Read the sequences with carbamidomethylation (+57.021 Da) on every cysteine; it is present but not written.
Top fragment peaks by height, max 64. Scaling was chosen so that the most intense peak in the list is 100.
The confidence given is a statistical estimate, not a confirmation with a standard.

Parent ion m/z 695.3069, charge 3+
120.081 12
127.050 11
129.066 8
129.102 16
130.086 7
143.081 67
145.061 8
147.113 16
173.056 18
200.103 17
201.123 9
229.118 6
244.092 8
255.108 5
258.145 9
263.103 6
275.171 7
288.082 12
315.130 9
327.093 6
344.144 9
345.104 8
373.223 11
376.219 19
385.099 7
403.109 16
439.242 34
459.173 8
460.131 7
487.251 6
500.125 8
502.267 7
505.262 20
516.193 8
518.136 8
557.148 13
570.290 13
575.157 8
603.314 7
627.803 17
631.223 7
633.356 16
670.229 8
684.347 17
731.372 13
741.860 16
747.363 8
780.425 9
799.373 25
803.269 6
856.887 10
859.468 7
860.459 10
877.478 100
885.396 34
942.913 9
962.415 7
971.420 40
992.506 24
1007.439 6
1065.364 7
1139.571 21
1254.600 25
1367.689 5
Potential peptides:
* AAGDGDDDLDFDPFKETQK [99%]
Formula: C89H130N22O36; Calculated monoisotopic mass: 2082.9018 Da; Share of listed intensity explained: 87%; Cleavages seen: 17 of 18; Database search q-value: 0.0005; Measured neutral mass: 2082.899 Da; Order taken from the database: none
Fragment ions:
  120.081 F immonium
  129.066 int. AG
  129.102 y1-H2O
  130.086 y1-NH3
  143.081 b2
  145.061 int. GD-CO
  147.113 y1
  173.056 int. GD
  200.103 b3
  201.123 int. DL-CO
  229.118 int. DL
  244.092 int. AGD
  258.145 y2-NH3
  263.103 int. DF
  275.171 y2
  288.082 int. DGD
  315.130 b4
  344.144 int. DDL
  345.104 int. GDGD
  373.223 int. PFK
  376.219 y3
  403.109 int. DGDD
  439.242 y7++
  459.173 int. DDDL
  487.251 y4-H2O
  502.267 int. PFKE
  505.262 y4
  570.290 y9++
  603.314 int. PFKET
  627.803 y10++
  633.356 y5
  684.347 y11++
  731.372 int. PFKETQ
  741.860 y12++
  780.425 y6
  799.373 y13++
  856.887 y14++
  859.468 y7-H2O
  860.459 y7-NH3
  877.478 y7
  885.396 y15++
  942.913 y16++
  962.415 y17-H2O++
  971.420 y17++
  992.506 y8
  1139.571 y9
  1254.600 y10
  1367.689 y11

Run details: The digest was prepared with trypsin. Tandem mass spectra were obtained on Orbitrap Fusion.